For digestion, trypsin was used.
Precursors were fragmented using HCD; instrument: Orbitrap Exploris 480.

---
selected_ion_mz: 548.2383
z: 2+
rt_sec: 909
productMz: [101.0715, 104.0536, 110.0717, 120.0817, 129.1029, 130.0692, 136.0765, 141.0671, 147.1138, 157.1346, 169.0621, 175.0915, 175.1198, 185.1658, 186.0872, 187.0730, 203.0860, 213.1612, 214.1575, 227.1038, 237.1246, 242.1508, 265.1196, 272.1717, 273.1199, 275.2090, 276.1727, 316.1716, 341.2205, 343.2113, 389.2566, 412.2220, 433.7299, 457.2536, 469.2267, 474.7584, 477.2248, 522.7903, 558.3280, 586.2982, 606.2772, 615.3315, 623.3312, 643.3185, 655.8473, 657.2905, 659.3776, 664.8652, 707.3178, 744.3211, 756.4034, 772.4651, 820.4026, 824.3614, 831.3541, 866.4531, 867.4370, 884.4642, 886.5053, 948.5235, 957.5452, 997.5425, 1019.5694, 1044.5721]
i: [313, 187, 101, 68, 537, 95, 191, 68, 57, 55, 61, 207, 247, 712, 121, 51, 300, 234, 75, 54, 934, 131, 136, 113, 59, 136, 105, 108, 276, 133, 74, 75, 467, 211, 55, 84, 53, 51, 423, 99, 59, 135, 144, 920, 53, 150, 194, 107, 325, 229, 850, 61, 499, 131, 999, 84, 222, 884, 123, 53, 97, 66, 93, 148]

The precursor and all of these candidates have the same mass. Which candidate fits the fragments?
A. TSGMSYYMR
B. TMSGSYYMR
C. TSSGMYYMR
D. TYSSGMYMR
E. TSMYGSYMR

D

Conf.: almost certain, 99%
Assigned peaks:
| m/z | ion |
|---|---|
| 104.0536 | imm M |
| 136.0765 | imm Y |
| 175.1198 | y1 |
| 237.1246 | a2 |
| 265.1196 | b2 |
| 469.2267 | y3 |
| 657.2905 | y5 |
| 744.3211 | y6 |
| 831.3541 | y7 |
Further peaks fit a co-eluting peptide: MAIVGQSANLTPADKK (3+), giving y1 147.1138, b2 203.0860, y2 275.2090, b3 316.1716, y5 558.3280, y6 659.3776, y7 772.4651, y8 886.5053, y9 957.5452, y10 1044.5721